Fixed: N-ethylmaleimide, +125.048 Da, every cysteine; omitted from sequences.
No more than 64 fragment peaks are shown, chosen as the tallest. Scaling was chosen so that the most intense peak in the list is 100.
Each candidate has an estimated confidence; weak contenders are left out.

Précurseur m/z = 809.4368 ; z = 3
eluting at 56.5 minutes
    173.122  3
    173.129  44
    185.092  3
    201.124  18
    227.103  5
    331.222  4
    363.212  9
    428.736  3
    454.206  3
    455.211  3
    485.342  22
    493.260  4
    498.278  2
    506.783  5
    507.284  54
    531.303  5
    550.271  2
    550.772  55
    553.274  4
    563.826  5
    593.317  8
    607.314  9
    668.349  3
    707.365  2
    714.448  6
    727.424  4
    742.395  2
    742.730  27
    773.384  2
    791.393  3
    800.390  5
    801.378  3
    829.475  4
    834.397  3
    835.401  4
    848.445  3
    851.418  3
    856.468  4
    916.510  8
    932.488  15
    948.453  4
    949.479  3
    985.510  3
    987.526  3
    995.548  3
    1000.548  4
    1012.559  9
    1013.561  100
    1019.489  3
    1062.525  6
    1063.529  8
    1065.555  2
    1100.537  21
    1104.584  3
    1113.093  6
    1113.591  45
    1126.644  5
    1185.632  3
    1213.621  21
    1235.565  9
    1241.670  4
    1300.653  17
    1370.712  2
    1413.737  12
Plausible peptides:
1. TVPEK(+8)PAPVEEDIPSDTQPPK(+8)K(+8) (99%)
PTMs: a heavy SILAC label on K5, a heavy SILAC label on K21 and a heavy SILAC label on K22
Chemical formula: C88[13C]18H172N20[15N]6O37
Error: +3.4 ppm
Matched intensity: 66%
Bond coverage: 12 of 21
Protein's organism: Drosophila melanogaster
Stretches of unproven order: T1-V2, P3-E4, P6-A7, P8-E10, T17-Q18, P19-K22
Assigned peaks:
173.129,a2
185.092,internal-PS
201.124,b2
227.103,internal-PE
331.222,internal-PPK(+8)
363.212,internal-PEK(+8)
455.211,internal-PVEE
485.342,y4
498.278,y9-H2O 2+
507.284,y9 2+
531.303,internal-PEK(+8)PA
563.826,y10 2+
593.317,b11 2+
714.448,y6
742.730,y20 3+
829.475,y7
848.445,y15 2+
916.510,y8
932.488,y17 2+
995.548,y9-H2O
1000.548,y18 2+
1013.561,y9
1104.584,y20-H2O 2+
1113.591,y20 2+
1126.644,y10
1185.632,b11
1241.670,y11
1300.653,b12
1370.712,y12
1413.737,b13

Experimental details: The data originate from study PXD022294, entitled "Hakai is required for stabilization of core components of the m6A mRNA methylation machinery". Sample from Drosophila melanogaster. The sample: strain: S2R+; material: cells; silac mix: Hakai knockdown (heavy) vs lacZ control knockdown (light), forward. The peptides come from proteins digested with trypsin. Acquired on Q Exactive Plus with HCD.